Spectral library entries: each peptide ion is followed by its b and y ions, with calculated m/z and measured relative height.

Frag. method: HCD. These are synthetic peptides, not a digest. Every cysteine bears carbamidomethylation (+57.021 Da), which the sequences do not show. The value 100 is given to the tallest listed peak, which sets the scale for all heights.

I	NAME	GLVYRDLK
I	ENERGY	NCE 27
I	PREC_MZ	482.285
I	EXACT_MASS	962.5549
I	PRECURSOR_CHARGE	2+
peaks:
147.113 [25] y1
171.113 [20] b2
260.197 [100] y2
270.181 [6] b3
347.698 [2] y5²⁺
352.690 [1] b6²⁺
375.224 [1] y3
397.232 [24] y6²⁺
409.232 [1] b7²⁺
433.245 [1] b4
453.774 [5] y7²⁺
531.325 [5] y4
589.346 [2] b5
694.388 [31] y5
704.373 [99] b6
793.457 [28] y6
817.457 [13] b7
END

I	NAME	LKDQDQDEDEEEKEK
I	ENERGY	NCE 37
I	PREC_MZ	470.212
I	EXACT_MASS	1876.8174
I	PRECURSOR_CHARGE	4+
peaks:
147.113 [88] y1
242.186 [37] b2
276.155 [76] y2
300.653 [21] b5²⁺
331.671 [15] y5²⁺
357.213 [28] b3
396.193 [14] y6²⁺
404.250 [67] y3
453.706 [67] y7²⁺
485.272 [15] b4
518.227 [16] y8²⁺
533.293 [88] y4
575.741 [19] y9²⁺
600.299 [30] b5
662.336 [100] y5
791.378 [63] y6
906.405 [80] y7
1150.475 [15] y9
END

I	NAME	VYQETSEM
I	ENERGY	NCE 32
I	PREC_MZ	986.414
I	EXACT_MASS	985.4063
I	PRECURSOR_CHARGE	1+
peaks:
150.058 [7] y1
263.139 [67] b2
279.101 [13] y2
366.133 [12] y3
391.198 [100] b3
467.181 [10] y4
520.240 [49] b4
621.288 [14] b5
724.282 [5] y6
END

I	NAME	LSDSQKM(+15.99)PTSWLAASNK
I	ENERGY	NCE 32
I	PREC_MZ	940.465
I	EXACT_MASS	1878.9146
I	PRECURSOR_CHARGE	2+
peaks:
147.113 [5] y1
261.156 [19] y2
316.150 [4] b3
348.188 [30] y3
403.182 [4] b4
419.225 [37] y4
490.262 [44] y5
531.241 [16] b5
603.346 [18] y6
659.336 [17] b6
675.348 [5] y12²⁺
739.377 [6] y13²⁺
782.893 [6] y14²⁺
789.425 [5] y7
806.371 [26] b7
876.457 [18] y8
883.923 [4] y16²⁺
1074.558 [100] y10
1221.593 [29] y11
1349.688 [4] y12
1390.667 [4] b12
END

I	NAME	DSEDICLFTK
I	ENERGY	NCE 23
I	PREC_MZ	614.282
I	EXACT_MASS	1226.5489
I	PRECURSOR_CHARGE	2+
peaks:
147.113 [94] y1
203.066 [41] b2
248.160 [49] y2
395.229 [46] y3
447.136 [33] b4
508.313 [33] y4
513.252 [38] y8²⁺
668.344 [100] y5
781.428 [46] y6
896.455 [98] y7
1025.497 [40] y8
END

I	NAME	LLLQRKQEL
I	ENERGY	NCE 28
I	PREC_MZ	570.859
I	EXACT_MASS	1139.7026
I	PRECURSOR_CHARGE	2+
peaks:
132.102 [4] y1
227.175 [43] b2
261.145 [2] y2
340.259 [4] b3
376.761 [1] b6²⁺
389.203 [4] y3
401.233 [7] y6²⁺
440.790 [26] b7²⁺
457.775 [74] y7²⁺
468.318 [1] b4
505.311 [49] b8²⁺
514.317 [100] y8²⁺
517.298 [5] y4
624.419 [5] b5
673.399 [12] y5
752.514 [21] b6
801.458 [31] y6
880.573 [9] b7
914.542 [72] y7
1009.615 [1] b8
1027.626 [8] y8
END

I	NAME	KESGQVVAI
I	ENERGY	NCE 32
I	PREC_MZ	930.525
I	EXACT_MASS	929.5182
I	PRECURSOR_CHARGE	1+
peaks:
258.145 [13] b2
345.177 [13] b3
530.257 [41] b5
629.325 [96] b6
728.394 [100] b7
799.431 [62] b8
END

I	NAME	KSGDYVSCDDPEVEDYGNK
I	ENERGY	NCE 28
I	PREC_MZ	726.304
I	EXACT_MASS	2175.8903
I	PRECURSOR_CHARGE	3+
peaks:
147.113 [4] y1
216.134 [1] b2
261.156 [4] y2
318.177 [10] y3
325.661 [1] b6²⁺
369.177 [3] b7²⁺
388.183 [6] b4
412.693 [3] y7²⁺
481.241 [21] y4
506.706 [1] b9²⁺
525.741 [100] y9²⁺
551.246 [13] b5
564.219 [7] b10²⁺
583.254 [5] y10²⁺
596.267 [19] y5
612.745 [6] b11²⁺
650.314 [55] b6
677.267 [7] b12²⁺
720.783 [1] y12²⁺
725.310 [49] y6
737.346 [16] b7
764.299 [2] y13²⁺
824.378 [49] y7
897.377 [6] b8
953.421 [20] y8
1012.404 [13] b9
1050.474 [53] y9
1127.431 [64] b10
1165.501 [6] y10
1280.528 [5] y11
1353.526 [11] b12
END

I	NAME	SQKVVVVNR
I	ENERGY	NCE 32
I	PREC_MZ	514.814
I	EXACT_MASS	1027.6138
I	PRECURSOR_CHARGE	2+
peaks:
175.119 [11] y1
216.098 [29] b2
289.162 [4] y2
344.193 [7] b3
388.230 [11] y3
407.269 [19] y7²⁺
443.261 [26] b4
487.299 [30] y4
542.330 [5] b5
586.367 [100] y5
641.398 [2] b6
685.436 [91] y6
813.531 [56] y7
END